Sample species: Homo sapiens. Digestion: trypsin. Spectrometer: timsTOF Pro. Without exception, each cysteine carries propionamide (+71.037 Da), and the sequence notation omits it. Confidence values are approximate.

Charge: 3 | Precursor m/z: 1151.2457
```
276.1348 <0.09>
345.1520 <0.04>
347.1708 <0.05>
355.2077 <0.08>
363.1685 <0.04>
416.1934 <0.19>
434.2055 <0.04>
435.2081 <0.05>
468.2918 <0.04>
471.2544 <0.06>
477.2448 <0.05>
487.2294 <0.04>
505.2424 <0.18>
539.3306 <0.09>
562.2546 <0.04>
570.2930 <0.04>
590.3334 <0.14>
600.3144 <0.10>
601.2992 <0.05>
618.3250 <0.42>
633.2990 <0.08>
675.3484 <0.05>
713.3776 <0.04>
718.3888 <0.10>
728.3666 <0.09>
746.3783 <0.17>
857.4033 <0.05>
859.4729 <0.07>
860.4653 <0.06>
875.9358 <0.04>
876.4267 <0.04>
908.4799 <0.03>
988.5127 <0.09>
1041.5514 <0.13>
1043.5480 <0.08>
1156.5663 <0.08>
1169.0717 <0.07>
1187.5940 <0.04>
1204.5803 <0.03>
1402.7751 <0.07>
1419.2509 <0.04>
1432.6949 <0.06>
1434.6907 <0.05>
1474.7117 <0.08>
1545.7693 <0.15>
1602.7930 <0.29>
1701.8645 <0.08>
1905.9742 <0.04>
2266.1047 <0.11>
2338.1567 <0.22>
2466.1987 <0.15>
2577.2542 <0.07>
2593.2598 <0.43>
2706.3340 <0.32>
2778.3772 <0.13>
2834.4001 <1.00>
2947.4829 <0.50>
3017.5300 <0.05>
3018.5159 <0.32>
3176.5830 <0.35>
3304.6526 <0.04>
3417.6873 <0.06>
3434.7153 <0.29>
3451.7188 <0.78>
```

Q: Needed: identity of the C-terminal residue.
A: Lysine, i.e. K.

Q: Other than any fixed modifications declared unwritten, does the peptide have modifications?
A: The answer is no.

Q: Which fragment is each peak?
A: 355.2077: y3; 468.2918: y4; 539.3306: y5; 713.3776: y6; 1041.5514: y9; 1156.5663: y10; 1432.6949: y12; 1545.7693: y13; 1602.7930: y14; 1701.8645: y15; 2593.2598: y23; 2706.3340: y24; 2834.4001: y26; 2947.4829: y27; 3018.5159: y28; 3176.5830: y30; 3304.6526: y31; 276.1348: b2; 363.1685: b3; 434.2055: b4; 505.2424: b5; 618.3250: b6; 675.3484: b7; 746.3783: b8; 859.4729: b9; 1187.5940: b12; 1474.7117: b15; 345.1520: b3-H2O; 416.1934: b4-H2O; 487.2294: b5-H2O; 600.3144: b6-H2O; 601.2992: b6-NH3; 728.3666: b8-H2O; 477.2448: a5; 590.3334: a6; 718.3888: a8; 3451.7188: prec

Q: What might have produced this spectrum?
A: FQSAAIGALQEASEAYLVGLFEDTNLCAIHAK
Probability correct: 0.99

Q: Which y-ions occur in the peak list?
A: y3, y4, y5, y6, y9, y10, y12, y13, y14, y15, y23, y24, y26, y27, y28, y30 and y31.

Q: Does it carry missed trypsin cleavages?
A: No missed cleavages.

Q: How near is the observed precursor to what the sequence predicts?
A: The calculated value is m/z 1151.2449, and the resulting error is +0.7 ppm.

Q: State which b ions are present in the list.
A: b2, b3, b4, b5, b6, b7, b8, b9, b12 and b15.